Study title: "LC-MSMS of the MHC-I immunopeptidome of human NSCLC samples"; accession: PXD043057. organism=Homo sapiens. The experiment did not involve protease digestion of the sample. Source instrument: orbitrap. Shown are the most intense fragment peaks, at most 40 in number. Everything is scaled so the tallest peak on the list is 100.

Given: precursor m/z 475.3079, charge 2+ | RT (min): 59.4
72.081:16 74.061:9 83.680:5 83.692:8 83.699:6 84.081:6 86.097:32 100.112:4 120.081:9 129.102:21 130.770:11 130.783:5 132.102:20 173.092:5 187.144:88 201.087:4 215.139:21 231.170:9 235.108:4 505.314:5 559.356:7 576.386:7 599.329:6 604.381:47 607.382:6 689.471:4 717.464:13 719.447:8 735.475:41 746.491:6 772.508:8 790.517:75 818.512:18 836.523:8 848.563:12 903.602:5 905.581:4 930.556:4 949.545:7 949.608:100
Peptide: TLKKTFVL
Probability: 0.99
Competing matches: none in contention
Formula: C46H80N10O11
Precursor mass error: +0.5 ppm
Matched intensity: 72%
Bond coverage: 5 of 7
Precursor neutral mass: 948.601 Da
Peak labels:
72.081 immonium V
74.061 a1
84.081 immonium K-NH3
86.097 immonium L/I
120.081 immonium F
132.102 y1
187.144 a2
215.139 b2
231.170 y2
505.314 int(KKTF)
607.382 y5
717.464 y6-H2O
719.447 b6
735.475 y6
790.517 a7
818.512 b7
848.563 y7
949.608 precursor